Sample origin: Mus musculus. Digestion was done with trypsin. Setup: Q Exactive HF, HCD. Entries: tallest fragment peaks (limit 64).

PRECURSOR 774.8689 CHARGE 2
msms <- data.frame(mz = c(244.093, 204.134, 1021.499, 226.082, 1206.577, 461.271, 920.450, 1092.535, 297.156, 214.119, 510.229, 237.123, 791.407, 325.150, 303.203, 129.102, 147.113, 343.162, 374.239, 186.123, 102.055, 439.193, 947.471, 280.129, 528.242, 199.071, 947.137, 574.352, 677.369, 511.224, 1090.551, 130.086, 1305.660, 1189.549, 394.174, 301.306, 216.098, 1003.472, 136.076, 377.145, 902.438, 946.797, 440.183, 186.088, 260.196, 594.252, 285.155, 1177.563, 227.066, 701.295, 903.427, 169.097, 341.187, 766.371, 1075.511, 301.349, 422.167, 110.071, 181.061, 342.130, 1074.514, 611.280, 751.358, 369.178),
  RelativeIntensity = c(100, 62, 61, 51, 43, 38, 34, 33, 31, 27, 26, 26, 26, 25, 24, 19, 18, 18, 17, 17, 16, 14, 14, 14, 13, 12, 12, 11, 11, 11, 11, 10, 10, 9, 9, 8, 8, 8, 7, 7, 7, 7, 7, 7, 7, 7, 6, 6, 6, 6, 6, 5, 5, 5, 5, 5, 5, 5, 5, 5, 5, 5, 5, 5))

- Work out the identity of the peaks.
  y1 147.113; y2 204.134; y3 303.203; y4 374.239; y5 461.271; y6 574.352; y7 677.369; y8 791.407; y9 920.450; y10 1021.499; y11 1092.535; y12 1206.577; b2 244.093; b3 343.162; b5 528.242; y1-H2O 129.102; y1-NH3 130.086; y2-H2O 186.123; y9-H2O 902.438; y9-NH3 903.427; y11-NH3 1075.511; y12-NH3 1189.549; b2-H2O 226.082; b2-NH3 227.066; b3-H2O 325.150; b4-H2O 439.193; b5-H2O 510.229; b6-H2O 611.280; a1 102.055; a2 216.098; internal-NA 186.088; internal-NV 214.119; internal-VNA 285.155

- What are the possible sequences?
  #1 ENVNATENCISAVGK (confident, 99%)

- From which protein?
  Importin-5 (Ipo5, Q8BKC5), residues 964 to 978.

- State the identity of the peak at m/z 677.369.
  The signal at m/z 677.369 corresponds to y7, namely the last 7 residues (CISAVGK), charge 1+.

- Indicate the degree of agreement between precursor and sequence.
  A theoretical m/z of 774.8698 puts the error at -1.1 ppm.

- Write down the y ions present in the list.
  y1, y2, y3, y4, y5, y6, y7, y8, y9, y10, y11 and y12.